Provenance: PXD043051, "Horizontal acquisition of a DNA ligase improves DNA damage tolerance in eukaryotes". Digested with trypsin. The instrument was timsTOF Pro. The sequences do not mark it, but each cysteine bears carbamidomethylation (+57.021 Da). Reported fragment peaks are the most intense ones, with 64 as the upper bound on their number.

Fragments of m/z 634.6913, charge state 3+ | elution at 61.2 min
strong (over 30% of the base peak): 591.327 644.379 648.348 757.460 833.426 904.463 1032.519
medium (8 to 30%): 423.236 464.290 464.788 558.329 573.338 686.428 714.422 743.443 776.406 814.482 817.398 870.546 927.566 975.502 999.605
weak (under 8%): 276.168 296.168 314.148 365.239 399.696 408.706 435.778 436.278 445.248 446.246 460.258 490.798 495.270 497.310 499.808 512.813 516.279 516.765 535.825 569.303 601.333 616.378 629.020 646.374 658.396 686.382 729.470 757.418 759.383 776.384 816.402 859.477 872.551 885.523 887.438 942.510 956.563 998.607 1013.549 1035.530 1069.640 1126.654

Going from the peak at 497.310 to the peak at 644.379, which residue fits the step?
Taking the difference yields 147.069, in agreement with phenylalanine (F), residue mass 147.068.

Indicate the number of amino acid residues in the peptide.
Length: 19 residues.

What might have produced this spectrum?
ALKPSFLIGAAGQGPAFTR
Confidence: 0.99

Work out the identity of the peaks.
y2 276.168
y5++ 296.168
int AGQG 314.148
y8-NH3++ 408.706
y3 423.236
b8++ 435.778
int PSFL 445.248
int KPSF 460.258
b9++ 464.290
b9++ M+1 464.788
b10-H2O++ 490.798
b5 497.310
b10++ 499.808
y11++ 516.765
int PSFLI 558.329
y5 591.327
a6 616.378
precursor-NH3+++ 629.020
b6 644.379
y6 648.348
a7 729.470
b7 757.460
y7-NH3 759.383
y7 776.406
y8-NH3 816.402
y8 833.426
y17++ 859.477
b8 870.546
y9-NH3 887.438
y9 904.463
b9 927.566
y10 975.502
b10 998.607
y11 1032.519
b11 1069.640
b12 1126.654

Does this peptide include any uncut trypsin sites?
Missed sites: 0.

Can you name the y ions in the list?
y2, y3, y5, y6, y7, y8, y9, y10, y11 and y17.

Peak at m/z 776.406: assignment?
That's y7 at m/z 776.406, in other words the last 7 residues (QGPAFTR), charge 1+.